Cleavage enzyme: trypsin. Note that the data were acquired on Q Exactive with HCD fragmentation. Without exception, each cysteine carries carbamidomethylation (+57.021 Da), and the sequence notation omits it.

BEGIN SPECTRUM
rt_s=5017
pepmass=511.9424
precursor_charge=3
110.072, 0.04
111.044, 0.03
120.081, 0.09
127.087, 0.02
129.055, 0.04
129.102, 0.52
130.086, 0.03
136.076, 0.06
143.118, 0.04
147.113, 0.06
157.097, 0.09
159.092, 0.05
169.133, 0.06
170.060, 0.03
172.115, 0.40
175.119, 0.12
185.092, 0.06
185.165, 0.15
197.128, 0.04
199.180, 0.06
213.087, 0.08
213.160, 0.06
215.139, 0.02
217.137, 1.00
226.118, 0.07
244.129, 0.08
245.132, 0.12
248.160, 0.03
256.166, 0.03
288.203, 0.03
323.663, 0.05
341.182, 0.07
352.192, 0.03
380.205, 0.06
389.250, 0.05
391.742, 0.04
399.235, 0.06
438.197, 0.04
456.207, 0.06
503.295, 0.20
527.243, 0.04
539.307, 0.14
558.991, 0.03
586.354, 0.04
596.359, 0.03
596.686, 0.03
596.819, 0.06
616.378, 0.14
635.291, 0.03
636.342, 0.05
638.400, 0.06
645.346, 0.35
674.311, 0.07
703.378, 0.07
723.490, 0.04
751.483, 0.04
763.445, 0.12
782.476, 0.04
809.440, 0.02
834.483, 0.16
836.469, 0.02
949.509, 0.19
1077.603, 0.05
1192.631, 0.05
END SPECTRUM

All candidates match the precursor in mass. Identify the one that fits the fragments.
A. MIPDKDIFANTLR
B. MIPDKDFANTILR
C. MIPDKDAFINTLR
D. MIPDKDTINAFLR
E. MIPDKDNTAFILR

C, peptide MIPDKDAFINTLR.

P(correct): 99%
Fragment matches:
  120.081 imm(F)
  175.119 y1
  185.092 int PD-CO
  197.128 int TL-H2O
  213.087 int PD
  215.139 int TL
  217.137 a2
  244.129 int DK
  245.132 b2
  288.203 y2
  341.182 int PDK
  389.250 y3
  456.207 int PDKD
  503.295 y4
  527.243 int PDKDA
  539.307 y9^2
  596.819 y10^2
  616.378 y5
  636.342 y11-H2O^2
  645.346 y11^2
  674.311 int PDKDAF
  763.445 y6
  834.483 y7
  949.509 y8
  1077.603 y9
  1192.631 y10